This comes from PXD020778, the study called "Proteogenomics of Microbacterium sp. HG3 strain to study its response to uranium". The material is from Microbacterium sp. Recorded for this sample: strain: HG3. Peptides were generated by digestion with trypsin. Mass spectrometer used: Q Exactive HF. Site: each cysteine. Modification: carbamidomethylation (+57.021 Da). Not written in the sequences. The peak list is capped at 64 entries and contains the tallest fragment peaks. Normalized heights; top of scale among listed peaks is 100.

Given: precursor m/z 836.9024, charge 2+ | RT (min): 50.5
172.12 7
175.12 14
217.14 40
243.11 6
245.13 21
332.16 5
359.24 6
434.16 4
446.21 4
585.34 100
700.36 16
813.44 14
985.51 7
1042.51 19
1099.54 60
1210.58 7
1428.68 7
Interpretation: MLSNQGGGDIDPEALR
Confidence: near certain
Modified residues: none
Precursor error: +1.0 ppm
Intensity explained: 97%
Cleavages seen: 11 of 15
Stretches of unproven order: M1-L2, G8-D9, P12-E13, A14-L15
Peak identities:
* 175.12 = y1
* 359.24 = y3
* 585.34 = y5
* 700.36 = y6
* 813.44 = y7
* 985.51 = y9
* 1042.51 = y10
* 1099.54 = y11
* 1428.68 = y14
* 245.13 = b2
* 332.16 = b3
* 446.21 = b4
* 1210.58 = y12-NH3
* 217.14 = a2
* 243.11 = NQ internal